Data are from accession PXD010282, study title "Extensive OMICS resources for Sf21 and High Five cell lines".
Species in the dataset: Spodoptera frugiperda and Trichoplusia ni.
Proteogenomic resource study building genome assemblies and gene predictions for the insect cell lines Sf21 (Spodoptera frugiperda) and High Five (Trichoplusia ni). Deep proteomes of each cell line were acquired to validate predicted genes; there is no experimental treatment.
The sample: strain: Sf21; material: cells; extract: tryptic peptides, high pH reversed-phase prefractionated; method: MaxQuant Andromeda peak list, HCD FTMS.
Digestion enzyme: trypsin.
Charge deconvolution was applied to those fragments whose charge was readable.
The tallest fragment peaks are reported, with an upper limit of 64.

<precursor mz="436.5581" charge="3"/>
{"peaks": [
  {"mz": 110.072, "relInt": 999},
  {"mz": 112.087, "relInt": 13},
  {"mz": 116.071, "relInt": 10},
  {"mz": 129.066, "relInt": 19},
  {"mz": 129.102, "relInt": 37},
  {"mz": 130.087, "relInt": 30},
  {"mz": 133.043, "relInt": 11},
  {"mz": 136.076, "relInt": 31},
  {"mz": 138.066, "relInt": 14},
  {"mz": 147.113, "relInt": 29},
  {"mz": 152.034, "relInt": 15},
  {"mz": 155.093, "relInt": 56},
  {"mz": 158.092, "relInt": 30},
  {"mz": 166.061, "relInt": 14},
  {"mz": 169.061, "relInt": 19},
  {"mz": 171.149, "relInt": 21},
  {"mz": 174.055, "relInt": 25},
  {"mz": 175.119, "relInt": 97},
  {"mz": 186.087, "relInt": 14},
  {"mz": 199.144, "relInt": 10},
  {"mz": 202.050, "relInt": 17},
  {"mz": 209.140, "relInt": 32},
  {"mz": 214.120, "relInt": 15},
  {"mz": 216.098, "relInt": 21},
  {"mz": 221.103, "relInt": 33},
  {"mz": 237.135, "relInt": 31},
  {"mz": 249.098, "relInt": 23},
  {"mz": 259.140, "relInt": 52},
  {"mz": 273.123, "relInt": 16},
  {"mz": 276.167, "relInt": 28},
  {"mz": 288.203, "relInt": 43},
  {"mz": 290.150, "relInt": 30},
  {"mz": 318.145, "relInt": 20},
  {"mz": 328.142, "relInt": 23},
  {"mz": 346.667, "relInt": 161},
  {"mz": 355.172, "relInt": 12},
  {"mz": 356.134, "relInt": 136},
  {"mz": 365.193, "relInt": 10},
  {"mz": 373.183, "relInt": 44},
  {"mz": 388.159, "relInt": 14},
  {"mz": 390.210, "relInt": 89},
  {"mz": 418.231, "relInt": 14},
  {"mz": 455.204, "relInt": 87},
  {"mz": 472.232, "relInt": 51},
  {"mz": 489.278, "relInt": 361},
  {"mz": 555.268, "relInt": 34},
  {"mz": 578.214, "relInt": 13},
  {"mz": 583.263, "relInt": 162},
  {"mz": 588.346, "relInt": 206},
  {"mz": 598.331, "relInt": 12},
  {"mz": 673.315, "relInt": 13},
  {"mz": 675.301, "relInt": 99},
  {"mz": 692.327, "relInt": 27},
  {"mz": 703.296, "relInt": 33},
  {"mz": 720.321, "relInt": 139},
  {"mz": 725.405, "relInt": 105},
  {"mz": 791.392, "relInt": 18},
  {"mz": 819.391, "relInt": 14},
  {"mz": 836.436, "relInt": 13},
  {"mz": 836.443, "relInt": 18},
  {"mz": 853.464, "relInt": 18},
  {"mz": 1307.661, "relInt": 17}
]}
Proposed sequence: HW[Dioxidation]VQHVVNTR, 0.90
Modified residues: dioxidation on W2 | Explained intensity: 78% | Bonds covered: 8 of 9 | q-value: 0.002 | Precursor neutral mass: 1306.652 Da | Stretches of unproven order: H1-W2
Fragment matches: 110.072 -> Imm-H, 489.278 -> y4, 588.346 -> y5, 583.263 -> b4, 720.321 -> b5, 356.134 -> b2, 725.405 -> y6, 175.119 -> y1, 390.210 -> y3, 455.204 -> b3, 259.140 -> y2-NH3, 373.183 -> y3-NH3, 555.268 -> a4, 703.296 -> b5-NH3, 209.140 -> int HV-CO, 237.135 -> int HV, 158.092 -> y1-NH3, 290.150 -> int W[Dioxidation]V-CO, 276.167 -> y2, 692.327 -> a5, 328.142 -> a2, 216.098 -> int NT, 171.149 -> int VV-CO, 318.145 -> int W[Dioxidation]V, 853.464 -> y7, 791.392 -> a6, 1307.661 -> parent, 214.120 -> int VN, 819.391 -> b6, 418.231 -> y7-H2O^2, 112.087 -> Imm-R-NH3, 836.436 -> y7-NH3, 365.193 -> int VQH, 199.144 -> int VV